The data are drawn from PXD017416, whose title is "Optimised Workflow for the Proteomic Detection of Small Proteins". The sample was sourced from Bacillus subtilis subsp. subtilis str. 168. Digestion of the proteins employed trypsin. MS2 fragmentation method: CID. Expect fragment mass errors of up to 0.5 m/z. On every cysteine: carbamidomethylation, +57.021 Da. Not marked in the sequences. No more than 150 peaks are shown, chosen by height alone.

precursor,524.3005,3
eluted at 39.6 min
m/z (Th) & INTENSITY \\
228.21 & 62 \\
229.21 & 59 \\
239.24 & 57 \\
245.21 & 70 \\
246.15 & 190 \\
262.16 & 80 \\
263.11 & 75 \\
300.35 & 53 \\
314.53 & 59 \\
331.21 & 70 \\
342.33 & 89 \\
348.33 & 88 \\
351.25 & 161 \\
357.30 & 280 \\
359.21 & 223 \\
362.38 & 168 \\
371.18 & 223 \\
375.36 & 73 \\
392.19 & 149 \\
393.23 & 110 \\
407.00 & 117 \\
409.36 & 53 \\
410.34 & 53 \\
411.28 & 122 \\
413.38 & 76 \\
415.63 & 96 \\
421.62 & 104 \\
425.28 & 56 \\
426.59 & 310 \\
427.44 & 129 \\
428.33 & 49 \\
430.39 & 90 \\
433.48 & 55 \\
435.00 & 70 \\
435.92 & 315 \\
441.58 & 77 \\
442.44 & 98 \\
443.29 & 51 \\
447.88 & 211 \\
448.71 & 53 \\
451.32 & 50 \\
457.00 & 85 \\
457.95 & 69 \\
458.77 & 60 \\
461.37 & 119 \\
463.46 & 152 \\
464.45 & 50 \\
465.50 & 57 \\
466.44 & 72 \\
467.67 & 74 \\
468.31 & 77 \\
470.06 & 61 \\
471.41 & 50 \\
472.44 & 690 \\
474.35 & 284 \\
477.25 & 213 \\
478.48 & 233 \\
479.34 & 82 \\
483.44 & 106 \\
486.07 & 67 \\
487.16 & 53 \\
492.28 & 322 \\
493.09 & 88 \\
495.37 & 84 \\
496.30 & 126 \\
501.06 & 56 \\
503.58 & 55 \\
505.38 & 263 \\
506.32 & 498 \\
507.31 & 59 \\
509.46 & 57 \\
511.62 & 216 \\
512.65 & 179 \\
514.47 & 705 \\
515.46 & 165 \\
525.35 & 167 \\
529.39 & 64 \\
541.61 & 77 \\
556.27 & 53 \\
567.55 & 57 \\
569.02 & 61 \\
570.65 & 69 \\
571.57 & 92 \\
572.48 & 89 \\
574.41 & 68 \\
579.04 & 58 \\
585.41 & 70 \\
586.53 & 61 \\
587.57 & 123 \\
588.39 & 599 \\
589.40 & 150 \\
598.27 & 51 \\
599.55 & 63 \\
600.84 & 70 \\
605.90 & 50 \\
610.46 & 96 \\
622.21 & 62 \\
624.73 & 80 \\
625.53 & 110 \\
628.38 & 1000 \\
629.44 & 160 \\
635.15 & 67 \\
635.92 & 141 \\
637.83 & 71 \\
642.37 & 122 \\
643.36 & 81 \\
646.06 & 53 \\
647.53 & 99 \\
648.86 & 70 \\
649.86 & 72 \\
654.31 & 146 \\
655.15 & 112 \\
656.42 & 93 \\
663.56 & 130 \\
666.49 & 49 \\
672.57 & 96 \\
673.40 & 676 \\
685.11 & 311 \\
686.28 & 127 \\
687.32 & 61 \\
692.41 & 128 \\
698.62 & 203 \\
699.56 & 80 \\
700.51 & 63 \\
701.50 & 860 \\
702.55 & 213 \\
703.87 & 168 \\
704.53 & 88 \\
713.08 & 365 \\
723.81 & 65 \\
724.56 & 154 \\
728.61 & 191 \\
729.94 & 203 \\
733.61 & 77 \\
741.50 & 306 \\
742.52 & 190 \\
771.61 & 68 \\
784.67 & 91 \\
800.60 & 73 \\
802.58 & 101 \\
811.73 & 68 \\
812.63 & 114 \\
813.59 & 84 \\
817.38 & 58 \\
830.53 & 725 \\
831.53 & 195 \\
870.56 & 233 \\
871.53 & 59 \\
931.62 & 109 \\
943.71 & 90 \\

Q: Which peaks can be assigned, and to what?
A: 246.15 [y2], 474.35 [y4], 588.39 [y5], 701.50 [y6], 830.53 [y7], 472.44 [y8 2+], 672.57 [y12 2+], 357.30 [b3], 529.39 [b5], 628.38 [b6], 741.50 [b7], 870.56 [b8], 435.92 [b8 2+], 492.28 [b9 2+], 713.08 [b13 2+], 410.34 [b4-H2O], 411.28 [b4-NH3], 610.46 [b6-H2O], 663.56 [b12 2+ or y12-H2O 2+], 589.40 [y5 iso1], 629.44 [b6 iso1], 702.55 [y6 iso1], 742.52 [b7 iso1], 831.53 [y7 iso1], 871.53 [b8 iso1]

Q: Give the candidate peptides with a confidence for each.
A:
* VKEATVLELNDLVK | 90%

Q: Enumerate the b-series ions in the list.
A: b3, b5, b6, b7, b8, b9 and b13.